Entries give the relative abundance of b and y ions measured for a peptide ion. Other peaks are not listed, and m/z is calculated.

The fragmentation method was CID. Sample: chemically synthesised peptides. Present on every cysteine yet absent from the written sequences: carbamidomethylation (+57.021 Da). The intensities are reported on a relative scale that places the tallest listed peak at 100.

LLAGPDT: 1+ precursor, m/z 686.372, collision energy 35
227.175	1	b2
298.213	3	b3
332.145	56	y3
355.234	4	b4
389.167	52	y4
452.287	2	b5
460.204	100	y5
567.314	36	b6
573.288	6	y6

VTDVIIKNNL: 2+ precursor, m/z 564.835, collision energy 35
201.123	8	b2
246.145	3	y2
316.150	18	b3
360.188	7	y3
415.219	41	b4
442.266	10	b8++
464.777	8	y8++
488.283	62	y4
499.287	49	b9++
515.301	8	y9++
528.303	69	b5
601.367	100	y5
641.387	39	b6
714.451	95	y6
769.482	10	b7
813.519	13	y7
883.525	11	b8
928.546	38	y8
997.568	10	b9
1029.594	3	y9

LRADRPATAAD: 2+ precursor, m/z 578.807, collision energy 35
205.082	3	y2
270.192	10	b2
306.682	3	b5++
341.230	5	b3
355.209	3	b6++
377.167	8	y4
390.727	5	b7++
441.251	13	b8++
456.257	87	b4
476.770	21	b9++
512.288	100	b10++
522.265	51	y10++
545.257	21	y6
612.358	18	b5
701.358	64	y7
780.448	5	b7
816.385	8	y8
887.422	36	y9

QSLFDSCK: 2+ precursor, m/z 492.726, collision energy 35
147.113	2	y1
216.098	4	b2
307.143	5	y2
329.182	8	b3
385.181	13	y6++
394.175	51	y3
476.250	11	b4
509.202	100	y4
591.277	5	b5
656.271	51	y5
769.355	13	y6
838.340	3	b7
856.387	4	y7

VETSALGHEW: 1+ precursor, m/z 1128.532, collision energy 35
334.140	1	y2
471.199	14	y3
528.220	15	y4
601.319	2	b6
641.304	14	y5
658.341	3	b7
712.341	11	y6
795.400	49	b8
799.373	6	y7
900.421	23	y8
924.442	100	b9
1029.464	2	y9

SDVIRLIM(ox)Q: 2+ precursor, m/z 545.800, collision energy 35
203.066	2	b2
294.112	69	y2
302.135	17	b3
399.248	2	b7++
407.196	16	y3
415.219	9	b4
444.770	18	y7++
472.765	23	b8++
502.284	1	y8++
520.280	14	y4
571.320	16	b5
676.381	32	y5
684.404	22	b6
789.465	22	y6
797.488	100	b7
888.534	5	y7
944.523	65	b8

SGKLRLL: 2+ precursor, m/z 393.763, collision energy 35
132.102	2	y1
145.061	3	b2
245.186	5	y2
271.674	16	b5++
273.156	5	b3
321.737	50	y5++
328.216	25	b6++
350.247	39	y6++
386.240	12	b4
401.287	28	y3
514.371	100	y4
542.341	8	b5
642.466	8	y5
655.425	4	b6
699.488	1	y6

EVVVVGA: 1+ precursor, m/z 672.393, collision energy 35
229.118	2	b2
246.145	1	y3
328.187	13	b3
345.213	7	y4
427.255	50	b4
444.282	3	y5
526.324	100	b5
583.345	29	b6

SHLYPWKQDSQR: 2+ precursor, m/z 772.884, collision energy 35
225.098	8	b2
338.182	34	b3
390.210	12	y3
456.740	1	b7++
474.238	1	y7++
501.246	16	b4
505.237	3	y4
522.765	9	y8++
598.298	2	b5
604.296	6	y9++
633.295	7	y5
660.838	15	y10++
729.368	7	y11++
761.390	5	y6
912.473	2	b7
947.469	4	y7
1040.531	1	b8
1044.522	100	y8
1155.558	16	b9
1207.585	31	y9
1320.670	13	y10
1370.649	2	b11

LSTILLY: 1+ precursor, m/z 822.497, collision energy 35
295.165	4	y2
302.171	4	b3
408.249	2	y3
415.255	11	b4
521.333	4	y4
528.339	55	b5
622.381	2	y5
641.423	100	b6
709.413	2	y6

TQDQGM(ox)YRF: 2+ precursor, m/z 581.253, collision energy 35
230.114	32	b2
322.187	13	y2
345.140	13	b3
466.700	6	y7++
473.199	13	b4
485.251	19	y3
498.714	44	b8++
530.221	1	b5
530.729	9	y8++
632.286	5	y4
677.256	5	b6
689.308	33	y5
817.366	25	y6
840.319	4	b7
932.393	100	y7
996.420	1	b8